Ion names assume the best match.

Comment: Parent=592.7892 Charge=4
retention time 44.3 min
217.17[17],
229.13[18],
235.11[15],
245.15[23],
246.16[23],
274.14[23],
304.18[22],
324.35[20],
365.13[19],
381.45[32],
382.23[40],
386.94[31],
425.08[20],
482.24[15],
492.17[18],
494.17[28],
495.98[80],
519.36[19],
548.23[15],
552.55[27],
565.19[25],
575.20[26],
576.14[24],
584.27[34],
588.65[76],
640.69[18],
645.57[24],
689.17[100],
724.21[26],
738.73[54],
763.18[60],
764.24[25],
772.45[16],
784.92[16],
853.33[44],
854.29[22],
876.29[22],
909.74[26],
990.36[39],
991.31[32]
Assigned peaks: y2 304.18, y3(2+) 217.17, y5 724.21, y6 853.33, y7 990.36, y8(2+) 552.55, y9(2+) 645.57, y11(2+) 738.73, b4-H2O 382.23, b5-H2O 519.36, b8-NH3 876.29, y10(2+) or b17(3+) 689.17, y6 M+1 854.29
Likeliest peptide: QGLTHQDIVSWIHEQYEER
Confidence in the match: very high
Theoretical neutral mass: 2367.1244 Da | Share of listed intensity explained: 38% | Taxon: Bacillus subtilis | Precursor neutral mass: 2367.128 Da | Residues whose order the peaks leave open: Q1-I8, V9-S10, Q15-Y16, E18-R19

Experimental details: The sample comes from Bacillus subtilis subsp. subtilis NCIB 3610 = ATCC 6051 = DSM 10. Conditions of this sample: strain: NCIB 3610; material: pellicle biofilm cells; time: 28 h. The proteins were cleaved with trypsin. Fragmentation = HCD. Fragments were measured at unit resolution, so match them within 0.5 m/z.